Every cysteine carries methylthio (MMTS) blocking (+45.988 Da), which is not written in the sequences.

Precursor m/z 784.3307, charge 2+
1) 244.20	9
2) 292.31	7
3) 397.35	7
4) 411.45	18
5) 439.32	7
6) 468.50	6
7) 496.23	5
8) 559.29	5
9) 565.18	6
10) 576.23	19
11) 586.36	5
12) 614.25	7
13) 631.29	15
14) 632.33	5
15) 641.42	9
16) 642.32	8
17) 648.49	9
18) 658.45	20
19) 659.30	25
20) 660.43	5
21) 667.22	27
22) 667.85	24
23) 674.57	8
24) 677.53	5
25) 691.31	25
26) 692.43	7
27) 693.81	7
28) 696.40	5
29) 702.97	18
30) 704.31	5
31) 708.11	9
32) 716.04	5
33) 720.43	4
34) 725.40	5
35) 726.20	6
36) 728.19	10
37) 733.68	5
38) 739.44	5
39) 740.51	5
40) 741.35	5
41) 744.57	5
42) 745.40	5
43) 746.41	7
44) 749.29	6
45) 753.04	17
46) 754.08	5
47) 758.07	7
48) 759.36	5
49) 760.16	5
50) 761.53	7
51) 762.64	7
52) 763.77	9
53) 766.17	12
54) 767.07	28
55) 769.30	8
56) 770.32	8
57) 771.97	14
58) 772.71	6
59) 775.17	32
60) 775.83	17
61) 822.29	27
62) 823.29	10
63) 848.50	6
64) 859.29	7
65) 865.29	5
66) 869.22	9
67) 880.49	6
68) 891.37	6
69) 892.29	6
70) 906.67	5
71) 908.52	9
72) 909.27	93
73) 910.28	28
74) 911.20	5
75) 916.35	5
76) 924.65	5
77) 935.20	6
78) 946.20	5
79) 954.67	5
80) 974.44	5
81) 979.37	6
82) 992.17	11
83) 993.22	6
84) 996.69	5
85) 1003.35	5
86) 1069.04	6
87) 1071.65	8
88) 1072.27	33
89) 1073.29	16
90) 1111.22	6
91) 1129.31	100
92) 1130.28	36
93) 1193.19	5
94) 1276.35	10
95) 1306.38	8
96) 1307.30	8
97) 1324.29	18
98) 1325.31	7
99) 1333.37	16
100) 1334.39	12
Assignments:
244.20	y2
576.23	y5
691.31	y6
822.29	y7
909.27	y8
1072.27	y9
1129.31	y10
1276.35	y11
1333.37	y12
667.22	y12^2
702.97	y13^2
496.23	b5
659.30	b6
746.41	b7
992.17	b9
1324.29	b12
891.37	y8-18
892.29	y8-17
728.19	b7-18
859.29	b8-18
1306.38	b12-18
1307.30	b12-17
631.29	a6
775.17	prec-18^2
660.43	b6 iso1
692.43	y6 iso1
823.29	y7 iso1
910.28	y8 iso1
993.22	b9 iso1
1073.29	y9 iso1
1130.28	y10 iso1
1325.31	b12 iso1
1334.39	y12 iso1
Possible peptides:
* YAGFGYSMDSNMPK 99%
Molecular formula: C69H98N16O22S2 | Monoisotopic mass: 1566.6483 Da | Precursor mass error: -0.9 ppm | Explained intensity: 56% | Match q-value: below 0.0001 | Measured neutral mass: 1566.647 Da

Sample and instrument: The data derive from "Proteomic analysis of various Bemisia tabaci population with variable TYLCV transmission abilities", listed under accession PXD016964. Organism(s): Bemisia tabaci. Recorded for this sample: material: whole adult insects; medium: cotton seedlings. Cleaved with trypsin. Data acquired on LTQ Orbitrap Velos. Expect fragment mass errors of up to 0.5 m/z.